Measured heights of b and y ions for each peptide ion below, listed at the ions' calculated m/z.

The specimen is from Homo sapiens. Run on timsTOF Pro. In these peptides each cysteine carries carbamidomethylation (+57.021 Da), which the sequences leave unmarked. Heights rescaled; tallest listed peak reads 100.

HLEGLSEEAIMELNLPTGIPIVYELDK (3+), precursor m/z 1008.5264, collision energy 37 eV
437.21 44 b4
488.77 51 y8^2
504.27 63 y4
540.27 47 b10^2
667.33 44 y5
670.31 48 b12^2
672.87 60 y12^2
726.86 54 b13^2
729.42 100 y13^2
766.37 21 b7
766.40 25 y6
783.88 79 b14^2
840.42 20 b15^2
888.95 34 b16^2
939.47 24 b17^2
966.45 38 b9
976.53 78 y8
1024.52 53 b19^2
1029.56 43 y18^2
1079.54 12 b10
1089.62 60 y9
1146.64 11 y10
1179.12 48 b22^2
1210.58 77 b11
1247.69 32 y11
1325.18 11 b24^2
1339.62 33 b12
1344.74 85 y12
1457.82 45 y13
1571.87 10 y14
1679.83 25 b15

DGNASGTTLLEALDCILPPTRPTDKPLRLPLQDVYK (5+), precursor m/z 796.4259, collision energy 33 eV
287.10 70 b3
310.18 30 y2
358.14 49 b4
409.24 84 y3
445.17 92 b5
502.19 92 b6
524.27 75 y4
652.33 59 y5
704.28 98 b8
735.45 64 y12^2
765.41 100 y6
817.37 43 b9
862.47 15 y7
930.45 16 b10
975.55 75 y8
1059.50 77 b11
1117.64 59 y19^2
1130.53 31 b12
1174.18 61 y20^2
1230.72 67 y21^2
1243.62 18 b13
1358.64 72 b14
1631.76 69 b16

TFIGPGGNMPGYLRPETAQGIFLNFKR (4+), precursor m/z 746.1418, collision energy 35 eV
249.12 84 b2
303.21 34 y2
362.21 71 b3
412.74 38 y6^2
419.23 64 b4
497.80 85 y8^2
561.82 45 y9^2
564.33 35 y4
573.30 33 b6
677.41 79 y5
744.37 100 b8
824.48 35 y6
875.41 13 b9
895.51 59 y15^2
937.56 30 y7
994.58 14 y8
1005.55 49 y17^2
1023.00 29 b20^2
1054.08 83 y18^2
1119.60 54 y19^2
1122.64 37 y9
1176.62 45 y20^2
1205.13 24 y21^2
1233.64 37 y22^2
1294.73 27 y11
1310.68 21 y24^2
1520.82 23 y13

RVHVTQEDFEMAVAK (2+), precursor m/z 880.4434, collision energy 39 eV
317.22 69 y3
388.26 64 y4
393.24 69 b3
519.30 76 y5
593.35 64 b5
648.34 67 y6
721.41 51 b6
795.41 16 y7
910.43 45 y8
965.48 100 b8
1039.48 60 y9
1241.59 36 b10
1268.58 60 y11
1372.63 16 b11
1443.67 53 b12
1504.71 40 y13
1542.74 38 b13
1613.77 89 b14

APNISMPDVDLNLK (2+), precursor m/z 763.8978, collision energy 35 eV
283.14 60 b3
374.24 47 y3
396.22 100 b4
483.26 81 b5
487.32 45 y4
602.35 19 y5
614.30 76 b6
701.42 34 y6
711.35 65 b7
826.38 7 b8
913.50 73 y8
1040.47 17 b10
1044.54 34 y9
1131.57 20 y10
1153.56 10 b11
1244.66 19 y11
1358.70 18 y12

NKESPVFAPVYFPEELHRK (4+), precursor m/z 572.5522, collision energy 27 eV
401.71 46 b7^2
440.27 67 y3
454.75 52 y7^2
459.22 42 b4
528.29 100 y8^2
553.36 45 y4
556.27 55 b5
609.82 48 y9^2
655.34 52 b6
659.35 76 y10^2
682.40 7 y5
707.88 60 y11^2
802.41 31 b7
816.93 16 y13^2
873.45 62 b8
908.49 9 y7
1055.56 50 y8
1218.63 18 y9
1317.69 7 y10

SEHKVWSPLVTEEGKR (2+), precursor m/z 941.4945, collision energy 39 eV
482.24 81 b4
489.28 74 y4
581.30 100 b5
719.37 40 y6
767.38 43 b6
1028.57 60 y9
1115.61 38 y10
1264.67 21 b11
1301.68 21 y11
1400.75 17 y12

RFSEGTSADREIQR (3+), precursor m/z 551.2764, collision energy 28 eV
391.21 37 b3
416.26 70 y3
520.25 71 b4
545.30 94 y4
554.26 61 b10^2
566.79 50 y10^2
618.78 74 b11^2
631.31 71 y11^2
674.83 89 y12^2
675.33 100 b12^2
678.32 76 b6
701.41 77 y5
739.36 93 b13^2
748.36 67 y13^2
765.35 59 b7
836.39 43 b8
887.47 16 y7
951.42 64 b9

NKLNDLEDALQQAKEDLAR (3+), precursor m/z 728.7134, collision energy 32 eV
356.23 68 b3
359.24 39 y3
366.21 100 y6^2
470.27 79 b4
507.25 88 b9^2
585.30 20 b5
586.33 66 y10^2
603.31 10 y5
621.84 42 y11^2
679.36 27 y12^2
698.38 55 b6
731.40 24 y6
800.42 59 y14^2
802.44 22 y7
857.93 39 y15^2
913.45 21 b16^2
914.96 59 y16^2
930.50 21 y8
942.45 43 b8
971.50 62 y17^2
1058.56 37 y9
1126.57 38 b10
1171.64 26 y10
1254.63 23 b11
1382.69 12 b12

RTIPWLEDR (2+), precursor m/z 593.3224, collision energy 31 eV
290.15 100 y2
371.24 40 b3
654.37 52 b5
767.46 25 b6
815.40 59 y6
1011.53 44 b8
1029.54 11 y8

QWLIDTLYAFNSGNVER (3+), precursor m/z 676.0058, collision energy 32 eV
304.16 27 y2
428.23 15 b3
497.24 19 y9^2
517.27 31 y4
574.29 100 y5
656.34 28 b5
661.33 20 y6
685.84 18 y12^2
757.39 19 b6
775.37 45 y7
870.47 42 b7
922.44 23 y8
993.47 17 y9
1033.54 8 b8
1156.54 20 y10